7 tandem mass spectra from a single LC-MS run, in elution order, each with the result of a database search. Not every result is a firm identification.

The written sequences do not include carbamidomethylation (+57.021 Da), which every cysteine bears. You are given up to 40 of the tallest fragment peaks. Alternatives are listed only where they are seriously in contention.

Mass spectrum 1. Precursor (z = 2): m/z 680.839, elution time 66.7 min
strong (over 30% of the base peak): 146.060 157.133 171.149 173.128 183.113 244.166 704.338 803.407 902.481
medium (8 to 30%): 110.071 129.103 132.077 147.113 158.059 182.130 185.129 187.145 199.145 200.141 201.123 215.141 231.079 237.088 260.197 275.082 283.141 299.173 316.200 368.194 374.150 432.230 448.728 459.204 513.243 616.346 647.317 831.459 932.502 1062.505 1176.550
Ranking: {"ALNCVVGSQGMPK": "confident"}
Calculated monoisotopic mass: 1359.6639 Da | Observed mass: 1359.663 Da
Fragment assignments:
y(1)-H2O	129.103
y(1)	147.113
a(2)	157.133
int. VV-CO	171.149
b(2)	185.129
int. VV	199.145
y(2)	244.166
int. NC	275.082
b(3)	299.173
int. NCV	374.150
y(4)	432.230
b(4)	459.204
y(6)	647.317
y(7)	704.338
y(8)	803.407
y(9)	902.481
y(10)	1062.505
y(11)	1176.550

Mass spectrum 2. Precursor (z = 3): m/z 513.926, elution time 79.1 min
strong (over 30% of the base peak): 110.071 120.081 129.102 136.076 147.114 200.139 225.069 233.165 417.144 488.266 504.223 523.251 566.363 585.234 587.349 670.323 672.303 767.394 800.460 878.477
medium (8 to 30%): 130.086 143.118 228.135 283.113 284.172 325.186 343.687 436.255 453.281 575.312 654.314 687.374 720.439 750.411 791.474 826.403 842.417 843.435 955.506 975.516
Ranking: {"KSQCPIGVFGN[+0.9840]GFK": "probable"}
Calculated monoisotopic mass: 1538.7551 Da | Observed mass: 1538.756 Da
Fragment assignments:
imm. F	120.081
y(1)-H2O	129.102
y(1)-NH3	130.086
y(1)	147.114
b(4)	504.223
y(5)	523.251
y(12)-NH3^2+	654.314
y(6)	670.323
y(8)	826.403

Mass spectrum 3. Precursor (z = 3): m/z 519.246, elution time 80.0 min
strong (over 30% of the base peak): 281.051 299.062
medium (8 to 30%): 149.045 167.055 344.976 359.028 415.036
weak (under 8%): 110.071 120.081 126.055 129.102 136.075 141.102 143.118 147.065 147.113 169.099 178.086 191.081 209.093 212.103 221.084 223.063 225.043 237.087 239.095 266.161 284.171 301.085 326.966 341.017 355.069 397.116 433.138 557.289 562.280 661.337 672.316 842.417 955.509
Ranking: {"[+42.0106]-EM[+15.9949]NPALGIDCLHK": "possible"}
Observed mass: 1554.716 Da
Fragment assignments:
imm. H	110.071
y(1)-H2O	129.102
y(1)	147.113
y(2)-H2O	266.161
y(2)	284.171
b(2)-H2O	301.085
b(3)	433.138
y(4)	557.289
y(5)	672.316
y(7)	842.417
y(8)	955.509

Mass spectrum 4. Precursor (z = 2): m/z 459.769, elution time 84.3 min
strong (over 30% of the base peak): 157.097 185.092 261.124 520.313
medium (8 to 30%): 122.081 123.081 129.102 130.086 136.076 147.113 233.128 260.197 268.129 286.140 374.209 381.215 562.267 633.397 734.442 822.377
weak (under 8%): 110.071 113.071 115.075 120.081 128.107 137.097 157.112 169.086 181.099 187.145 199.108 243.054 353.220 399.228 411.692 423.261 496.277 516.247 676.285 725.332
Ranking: {"[+26.0157]-SATLPYIK": "likely"}
Observed mass: 917.523 Da
Fragment assignments:
y(1)-H2O	129.102
y(1)-NH3	130.086
imm. Y	136.076
y(1)	147.113
a(2)	157.097
b(2)	185.092
int. PY-CO	233.128
y(2)	260.197
int. PY	261.124
b(3)-H2O	268.129
b(3)	286.140
int. LPY	374.209
b(4)-H2O	381.215
b(4)	399.228
y(3)	423.261
b(5)	496.277
y(4)	520.313
y(5)	633.397
y(6)	734.442

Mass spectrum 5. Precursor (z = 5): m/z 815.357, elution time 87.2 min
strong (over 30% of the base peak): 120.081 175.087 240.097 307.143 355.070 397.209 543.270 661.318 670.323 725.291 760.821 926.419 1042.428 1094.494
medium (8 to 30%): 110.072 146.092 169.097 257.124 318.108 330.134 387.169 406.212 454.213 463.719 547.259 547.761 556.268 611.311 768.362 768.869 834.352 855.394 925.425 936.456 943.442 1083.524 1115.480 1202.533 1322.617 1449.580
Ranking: {"QQFPFHSAPALDVDWQNNMTFASCSTDMCIHVCR via the M+2 peak": "possible"}
Observed mass: 4071.749 Da (M+2 peak)
Fragment assignments:
imm. H	110.072
imm. F	120.081
int. AP	169.097
b(2)-NH3	240.097
b(2)	257.124
b(3)-NH3	387.169
int. PALD	397.209
b(8)-NH3^2+	463.719
b(10)-H2O^2+	547.259
b(10)-NH3^2+	547.761
b(10)^2+	556.268
b(12)-H2O^2+	661.318
b(12)^2+	670.323
b(14)-H2O^2+	768.362
b(14)-NH3^2+	768.869
b(7)-NH3	855.394
b(8)-H2O	925.425
b(8)-NH3	926.419
b(8)	943.442
b(10)-NH3	1094.494
b(12)-NH3	1322.617

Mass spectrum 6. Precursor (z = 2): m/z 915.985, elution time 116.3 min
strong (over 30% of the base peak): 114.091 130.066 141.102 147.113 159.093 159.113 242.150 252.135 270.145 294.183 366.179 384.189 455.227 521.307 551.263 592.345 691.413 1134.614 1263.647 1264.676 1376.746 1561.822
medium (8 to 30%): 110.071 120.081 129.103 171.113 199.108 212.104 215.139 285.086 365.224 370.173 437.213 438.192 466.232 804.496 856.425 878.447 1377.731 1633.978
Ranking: {"[+42.0106]-VQGGALEDSQLVAGVAFK": "unlikely"}
Observed mass: 1829.955 Da
Fragment assignments:
a(1)	114.091
imm. F	120.081
y(1)-H2O	129.103
y(1)	147.113
int. VA	171.113
a(2)	242.150
b(2)-H2O	252.135
b(2)	270.145
y(2)	294.183
y(3)	365.224
b(4)-H2O	366.179
b(4)	384.189
b(5)-H2O	437.213
b(5)-NH3	438.192
b(5)	455.227
y(5)	521.307
y(6)	592.345
y(7)	691.413
y(8)	804.496
y(11)	1134.614
y(12)	1263.647
y(13)	1376.746
y(16)	1561.822

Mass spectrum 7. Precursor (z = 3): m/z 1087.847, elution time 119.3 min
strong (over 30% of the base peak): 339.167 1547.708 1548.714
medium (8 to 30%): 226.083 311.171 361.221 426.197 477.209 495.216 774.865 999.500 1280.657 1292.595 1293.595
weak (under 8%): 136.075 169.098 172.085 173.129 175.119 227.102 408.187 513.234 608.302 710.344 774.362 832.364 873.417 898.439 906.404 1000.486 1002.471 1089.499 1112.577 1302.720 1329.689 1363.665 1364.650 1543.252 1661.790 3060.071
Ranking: {"NEPEYNISQPGTEIFNM[+15.9949]PAITGTGLMTYR via the M+1 peak": "possible"}
Observed mass: 3260.519 Da (M+1 peak)
Fragment assignments:
imm. Y	136.075
y(1)	175.119
b(2)-H2O	226.083
y(8)	898.439
y(9)	999.500
y(10)	1112.577
y(12)	1280.657

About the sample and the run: Digestion enzyme: trypsin. The fragments were produced by HCD.